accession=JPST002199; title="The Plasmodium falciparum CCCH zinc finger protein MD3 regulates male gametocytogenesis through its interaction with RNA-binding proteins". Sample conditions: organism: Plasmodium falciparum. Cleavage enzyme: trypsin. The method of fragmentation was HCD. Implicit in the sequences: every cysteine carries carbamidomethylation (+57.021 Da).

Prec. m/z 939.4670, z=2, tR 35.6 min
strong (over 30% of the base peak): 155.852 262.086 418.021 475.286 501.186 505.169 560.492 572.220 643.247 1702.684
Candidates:
1) M[Oxidation]NNEIVNSTIDGVLNTK, probability 0.60
Precursor neutral mass: 1876.919 Da
Interpreted peaks: 262.086 = b2, 475.286 = y4, 505.169 = b4